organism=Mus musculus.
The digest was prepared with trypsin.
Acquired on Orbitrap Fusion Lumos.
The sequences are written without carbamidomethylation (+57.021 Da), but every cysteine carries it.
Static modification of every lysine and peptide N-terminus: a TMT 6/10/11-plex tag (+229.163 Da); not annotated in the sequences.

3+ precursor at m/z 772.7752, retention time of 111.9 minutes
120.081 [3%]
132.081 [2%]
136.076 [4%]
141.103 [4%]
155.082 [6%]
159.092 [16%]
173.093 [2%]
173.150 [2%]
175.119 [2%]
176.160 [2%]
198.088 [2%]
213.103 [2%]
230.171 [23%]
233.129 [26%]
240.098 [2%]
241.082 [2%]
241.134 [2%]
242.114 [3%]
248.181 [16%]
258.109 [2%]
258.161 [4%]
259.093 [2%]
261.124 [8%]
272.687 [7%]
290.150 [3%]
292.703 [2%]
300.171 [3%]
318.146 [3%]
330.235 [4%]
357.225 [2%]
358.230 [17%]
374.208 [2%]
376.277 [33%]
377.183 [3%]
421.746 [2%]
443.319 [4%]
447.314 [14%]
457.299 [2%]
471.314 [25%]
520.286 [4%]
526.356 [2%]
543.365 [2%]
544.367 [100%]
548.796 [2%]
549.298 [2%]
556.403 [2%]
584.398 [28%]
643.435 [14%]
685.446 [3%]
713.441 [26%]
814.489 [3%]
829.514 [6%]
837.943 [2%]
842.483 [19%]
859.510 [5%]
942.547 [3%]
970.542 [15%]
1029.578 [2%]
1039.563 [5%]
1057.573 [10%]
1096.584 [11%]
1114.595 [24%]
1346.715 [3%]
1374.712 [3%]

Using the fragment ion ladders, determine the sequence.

Precursor m/z = 772.7752, charge = 3+, neutral mass = 2315.304 Da.

y series, C-terminal residue first, counted from water plus a proton (19.018):
y1 376.277: +357.259 = K(+229.16)
y2 447.314: +71.037 = A
y3 544.367: +97.053 = P
y4 643.435: +99.068 = V
y5 829.514: +186.079 = W
Whole peptide (MH+) minus the last y ion: 1486.80 = a gap that this step does not resolve

b ions, from the N-terminus, starting at a proton (1.007):
b1 358.230: +357.223 = Q with the terminal +229.16
b2 471.314: +113.084 = L/I
b3 584.398: +113.084 = L/I
b4 713.441: +129.043 = E
b5 842.483: +129.042 = E
b6 970.542: +128.059 = Q
b7 1057.573: +87.031 = S
b8 1114.595: +57.022 = G
b10 1374.712: +260.117 = a mass that would fit L/I + M(+15.99), or P + Y

Between the cleavages of b 1374.712 and y 829.514, by the precursor mass: 113.09 = L/I

That gives QLLEEQSG<gap 260.117>LWVPAK; these steps do not settle the rest. L stands for leucine or isoleucine, which have the same mass.

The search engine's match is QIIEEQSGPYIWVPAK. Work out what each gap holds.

Gap 260.117 -> PY (260.116)
Its calculated mass is 2315.293 Da, and the precursor gives 2315.304.

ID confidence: confident, 99%
Labelled peaks: 136.076 [Imm-Y], 155.082 [internal-GP], 159.092 [Imm-W], 230.171 [whole tag], 233.129 [internal-PY-CO], 240.098 [internal-EQ-H2O], 241.082 [internal-EE-H2O], 242.114 [internal-SGP], 258.109 [internal-EQ], 259.093 [internal-EE], 261.124 [internal-PY], 272.687 [y3^2], 300.171 [internal-IW], 318.146 [internal-GPY], 330.235 [a1], 358.230 [b1], 374.208 [internal-PYI], 376.277 [y1], 443.319 [a2], 447.314 [y2], 471.314 [b2], 526.356 [y3-H2O], 544.367 [y3], 556.403 [a3], 584.398 [b3], 643.435 [y4], 685.446 [a4], 713.441 [b4], 814.489 [a5], 829.514 [y5], 842.483 [b5], 942.547 [a6], 970.542 [b6], 1029.578 [a7], 1039.563 [b7-H2O], 1057.573 [b7], 1096.584 [b8-H2O], 1114.595 [b8], 1346.715 [a10], 1374.712 [b10]